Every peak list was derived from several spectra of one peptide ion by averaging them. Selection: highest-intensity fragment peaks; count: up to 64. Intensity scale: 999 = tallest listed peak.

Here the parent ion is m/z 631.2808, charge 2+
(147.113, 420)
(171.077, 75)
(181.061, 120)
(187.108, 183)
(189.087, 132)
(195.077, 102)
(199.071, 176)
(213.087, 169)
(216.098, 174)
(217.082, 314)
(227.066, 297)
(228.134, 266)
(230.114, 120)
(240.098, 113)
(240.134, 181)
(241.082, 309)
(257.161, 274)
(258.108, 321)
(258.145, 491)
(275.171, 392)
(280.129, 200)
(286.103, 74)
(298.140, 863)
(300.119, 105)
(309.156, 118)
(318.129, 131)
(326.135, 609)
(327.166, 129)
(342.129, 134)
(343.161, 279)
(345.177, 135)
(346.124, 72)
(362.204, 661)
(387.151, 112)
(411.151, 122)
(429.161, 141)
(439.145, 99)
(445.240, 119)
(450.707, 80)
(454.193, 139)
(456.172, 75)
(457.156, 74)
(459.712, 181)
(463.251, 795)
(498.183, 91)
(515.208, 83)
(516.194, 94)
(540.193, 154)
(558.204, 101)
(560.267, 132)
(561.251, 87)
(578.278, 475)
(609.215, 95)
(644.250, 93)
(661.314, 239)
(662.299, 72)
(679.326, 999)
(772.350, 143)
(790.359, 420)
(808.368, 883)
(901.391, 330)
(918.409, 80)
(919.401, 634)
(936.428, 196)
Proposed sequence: E(pyro)DVQETDTSQK
Confidence: secure
PTMs: cyclisation to pyroglutamate on E1
Bonds covered: 9 of 10
Fragment matches: 679.33 is y6; 808.37 is y7; 298.14 is a3; 463.25 is y4; 362.20 is y3; 919.40 is y8-NH3; 326.14 is b3; 258.15 is y2-NH3; 578.28 is y5; 147.11 is y1; 790.36 is y7-H2O; 275.17 is y2; 258.11 is int. QE; 217.08 is int. TD; 227.07 is b2; 343.16 is int. DVQ; 257.16 is y2-H2O; 228.13 is int. VQ; 661.31 is y6-H2O; 936.43 is y8; 459.71 is y8-H2O++; 199.07 is a2; 216.10 is int. SQ; 454.19 is b4; 345.18 is y3-NH3; 560.27 is y5-H2O; 189.09 is int. TS; 318.13 is int. TDT; 230.11 is int. QE-CO; 445.24 is y4-H2O; 240.10 is int. QE-H2O; 300.12 is int. TDT-H2O; 561.25 is y5-NH3; 918.41 is y8-H2O; 171.08 is int. TS-H2O; 662.30 is y6-NH3; 346.12 is int. ETD

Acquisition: The sample was sourced from Mus musculus. Tandem mass spectra were obtained by HCD.